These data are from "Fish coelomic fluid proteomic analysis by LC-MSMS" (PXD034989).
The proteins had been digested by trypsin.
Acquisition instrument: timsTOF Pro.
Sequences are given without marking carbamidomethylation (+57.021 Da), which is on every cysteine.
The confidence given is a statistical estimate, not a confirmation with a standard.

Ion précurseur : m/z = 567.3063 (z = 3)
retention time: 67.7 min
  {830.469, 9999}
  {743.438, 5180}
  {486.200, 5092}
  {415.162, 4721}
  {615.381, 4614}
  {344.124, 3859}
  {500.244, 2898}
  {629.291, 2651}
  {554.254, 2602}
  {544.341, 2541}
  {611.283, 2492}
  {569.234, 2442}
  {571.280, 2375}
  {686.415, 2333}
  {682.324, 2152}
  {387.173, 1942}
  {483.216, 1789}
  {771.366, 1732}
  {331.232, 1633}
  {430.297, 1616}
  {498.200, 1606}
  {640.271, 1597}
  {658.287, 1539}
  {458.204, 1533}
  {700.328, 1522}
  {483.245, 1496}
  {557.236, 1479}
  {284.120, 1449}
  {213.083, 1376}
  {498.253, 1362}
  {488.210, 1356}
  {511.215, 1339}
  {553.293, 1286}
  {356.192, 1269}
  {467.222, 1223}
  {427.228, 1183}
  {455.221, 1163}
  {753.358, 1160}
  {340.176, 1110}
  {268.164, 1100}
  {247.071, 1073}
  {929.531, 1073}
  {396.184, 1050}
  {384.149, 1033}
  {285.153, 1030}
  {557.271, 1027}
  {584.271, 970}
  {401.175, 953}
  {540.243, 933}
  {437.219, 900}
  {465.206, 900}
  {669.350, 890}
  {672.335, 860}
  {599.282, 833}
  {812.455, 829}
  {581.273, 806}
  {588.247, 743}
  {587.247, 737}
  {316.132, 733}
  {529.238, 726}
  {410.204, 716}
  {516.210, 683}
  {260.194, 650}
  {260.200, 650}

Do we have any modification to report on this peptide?
Nope.

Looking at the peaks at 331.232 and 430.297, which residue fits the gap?
The observed gap, 99.065, agrees with the residue mass of valine (V), 99.068.

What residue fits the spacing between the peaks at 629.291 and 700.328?
The residue mass of alanine (A) is 71.037, which matches the gap of 71.037.

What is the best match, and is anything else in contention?
ITAPDMAAVSGAANVAIK
Conf.: 99%

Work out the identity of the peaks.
[(260.194, "y2"), (331.232, "y3"), (430.297, "y4"), (544.341, "y5"), (615.381, "y6"), (686.415, "y7"), (743.438, "y8"), (830.469, "y9"), (929.531, "y10"), (498.253, "b5"), (629.291, "b6"), (700.328, "b7"), (771.366, "b8"), (812.455, "y9-H2O"), (268.164, "b3-H2O"), (611.283, "b6-H2O"), (682.324, "b7-H2O"), (753.358, "b8-H2O"), (672.335, "a7"), (284.120, "int APD"), (285.153, "int ANV"), (344.124, "int PDM"), (356.192, "int AANV"), (415.162, "int APDM"), (486.200, "int PDMAA")]